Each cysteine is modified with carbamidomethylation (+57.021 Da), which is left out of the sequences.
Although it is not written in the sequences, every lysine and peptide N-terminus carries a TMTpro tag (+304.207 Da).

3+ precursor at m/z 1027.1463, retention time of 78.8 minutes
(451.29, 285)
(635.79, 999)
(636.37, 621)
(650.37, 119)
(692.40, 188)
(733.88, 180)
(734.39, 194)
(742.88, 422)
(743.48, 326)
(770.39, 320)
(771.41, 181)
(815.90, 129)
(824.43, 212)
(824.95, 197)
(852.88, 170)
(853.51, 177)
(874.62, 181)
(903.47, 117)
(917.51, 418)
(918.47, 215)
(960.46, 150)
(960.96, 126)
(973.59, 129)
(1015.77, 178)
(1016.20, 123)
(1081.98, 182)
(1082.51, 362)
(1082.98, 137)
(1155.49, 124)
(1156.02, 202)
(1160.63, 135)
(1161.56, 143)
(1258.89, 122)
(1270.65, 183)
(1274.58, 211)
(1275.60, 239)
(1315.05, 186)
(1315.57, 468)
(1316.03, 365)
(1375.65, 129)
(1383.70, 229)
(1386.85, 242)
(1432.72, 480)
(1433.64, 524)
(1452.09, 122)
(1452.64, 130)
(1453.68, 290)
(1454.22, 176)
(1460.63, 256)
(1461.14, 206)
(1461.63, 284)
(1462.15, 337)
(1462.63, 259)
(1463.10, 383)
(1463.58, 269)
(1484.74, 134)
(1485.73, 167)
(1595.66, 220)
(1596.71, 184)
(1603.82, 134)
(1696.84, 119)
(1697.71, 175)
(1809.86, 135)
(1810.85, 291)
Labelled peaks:
y3	451.29
y6	770.39
y7	917.51
y9	1160.63
y10	1274.58
y11	1375.65
y12	1432.72
y13	1595.66
y14	1696.84
y15	1809.86
b7	1270.65
b7++	635.79
b8	1383.70
b8++	692.40
b9	1484.74
b9++	742.88
b10++	824.43
b11++	852.88
b12++	903.47
b13++	960.46
b15++	1081.98
b16++	1156.02
b19++	1315.57
y6 iso1	771.41
y7 iso1	918.47
y12 iso1	1433.64
y13 iso1	1596.71
Proposed sequence: REQYNCDITYGTNNEFGFDYLR (confidence 99%)
Formula: C129[13C]7H196N34[15N]2O44S
Calculated monoisotopic mass: 3078.4102 Da
Mass error: +2.2 ppm
Intensity explained: 47%
Bonds covered: 10 of 21
Observed mass: 3078.417 Da
Residues the ladder does not order: R1-D7, N14-E15, G17-D19, Y20-R22

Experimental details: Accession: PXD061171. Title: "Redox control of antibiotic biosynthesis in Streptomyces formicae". organism=Streptomyces formicae. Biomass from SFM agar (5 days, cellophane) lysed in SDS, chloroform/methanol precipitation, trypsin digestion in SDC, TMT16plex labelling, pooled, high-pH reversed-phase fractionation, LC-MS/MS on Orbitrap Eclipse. The sample: material: whole-cell biomass; medium: SFM agar; time: 5 days growth. Proteolysis: trypsin. Setup: Orbitrap Eclipse, CID. Expect fragment mass errors of up to 0.5 m/z.